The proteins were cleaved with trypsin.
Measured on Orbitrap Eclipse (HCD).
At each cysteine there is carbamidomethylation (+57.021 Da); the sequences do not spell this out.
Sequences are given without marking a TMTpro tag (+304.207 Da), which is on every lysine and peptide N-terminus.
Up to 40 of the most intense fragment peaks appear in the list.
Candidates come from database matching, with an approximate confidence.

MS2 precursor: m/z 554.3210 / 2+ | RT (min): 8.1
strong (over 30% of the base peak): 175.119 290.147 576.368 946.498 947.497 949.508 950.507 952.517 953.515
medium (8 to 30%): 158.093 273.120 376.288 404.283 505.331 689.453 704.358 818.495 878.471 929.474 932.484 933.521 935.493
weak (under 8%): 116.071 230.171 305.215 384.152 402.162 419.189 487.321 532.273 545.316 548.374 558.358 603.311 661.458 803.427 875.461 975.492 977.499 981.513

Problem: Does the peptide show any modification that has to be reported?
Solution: No modifications to list.

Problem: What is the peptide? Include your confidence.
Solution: VTAIEDR
Probability: 0.99
Other contenders: none found

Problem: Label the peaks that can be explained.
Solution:
y1-NH3: 158.09
y1: 175.12
y2-NH3: 273.12
y2: 290.15
tag ion: 305.22
a1: 376.29
y3-NH3: 402.16
b1: 404.28
y3: 419.19
b2-H2O: 487.32
b2: 505.33
y4: 532.27
prec-H2O++: 545.32
a3: 548.37
b3-H2O: 558.36
b3: 576.37
y5: 603.31
a4: 661.46
b4: 689.45
y6: 704.36
b5: 818.50
b6: 933.52

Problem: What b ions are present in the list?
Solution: b1, b2, b3, b4, b5 and b6.

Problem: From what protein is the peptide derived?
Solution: Protein arginine N-methyltransferase 1 (Prmt1, Q9JIF0), residues 200 to 206.